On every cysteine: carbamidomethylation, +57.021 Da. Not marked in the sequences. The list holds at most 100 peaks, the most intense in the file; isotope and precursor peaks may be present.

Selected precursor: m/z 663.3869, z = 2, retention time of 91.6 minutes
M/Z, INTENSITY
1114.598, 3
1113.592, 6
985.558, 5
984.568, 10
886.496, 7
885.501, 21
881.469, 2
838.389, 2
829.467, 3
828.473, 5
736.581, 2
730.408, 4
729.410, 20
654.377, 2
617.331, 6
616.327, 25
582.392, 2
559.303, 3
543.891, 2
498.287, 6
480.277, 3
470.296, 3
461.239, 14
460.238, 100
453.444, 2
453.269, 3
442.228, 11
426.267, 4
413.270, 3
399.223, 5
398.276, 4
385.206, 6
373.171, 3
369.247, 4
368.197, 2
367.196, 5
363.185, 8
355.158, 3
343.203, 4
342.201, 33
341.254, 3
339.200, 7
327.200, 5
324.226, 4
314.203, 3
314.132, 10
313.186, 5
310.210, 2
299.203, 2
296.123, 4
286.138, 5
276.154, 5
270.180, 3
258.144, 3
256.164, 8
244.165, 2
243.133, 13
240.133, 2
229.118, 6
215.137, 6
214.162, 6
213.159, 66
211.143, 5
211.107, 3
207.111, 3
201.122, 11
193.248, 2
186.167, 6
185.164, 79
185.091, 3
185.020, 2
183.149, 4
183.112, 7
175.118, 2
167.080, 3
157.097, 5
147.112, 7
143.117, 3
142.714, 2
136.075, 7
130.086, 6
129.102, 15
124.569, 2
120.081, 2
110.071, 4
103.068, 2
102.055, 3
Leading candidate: VLEVGVIGVPSEK
Confidence in the match: 99%
PTMs: none | Precursor error: -0.7 ppm | Explained intensity: 81% | Cleavages seen: 11 of 12 | Residues the ladder does not order: V1-L2
Peaks accounted for: 102.06: Imm-E, 129.10: y1-H2O, 130.09: y1-NH3, 147.11: y1, 157.10: int. VG, 167.08: int. PS-H2O, 185.09: int. PS, 185.16: a2, 186.17: a2 isotope, 201.12: int. EV-CO, 211.11: int. EV-H2O, 213.16: b2, 214.16: b2 isotope, 215.14: int. LE-CO, 229.12: int. EV, 243.13: int. LE, 256.16: int. VGV, 258.14: y2-H2O, 270.18: int. GVI, 276.15: y2, 286.14: int. EVG, 296.12: int. PSE-H2O, 314.13: int. PSE, 314.20: a3, 327.20: int. GVIG, 342.20: b3, 343.20: b3 isotope, 363.19: y3, 369.25: int. VGVI, 385.21: int. EVGV, 399.22: int. LEVG, 442.23: y4-H2O, 460.24: y4, 461.24: y4 isotope, 470.30: a5, 480.28: b5-H2O, 498.29: b5, 559.30: y5, 616.33: y6, 617.33: y6 isotope, 654.38: precursor-H2O++, 729.41: y7, 730.41: y7 isotope, 828.47: y8, 885.50: y9, 984.57: y10

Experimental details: The protease used was trypsin. How were the spectra acquired? On Q Exactive, using HCD.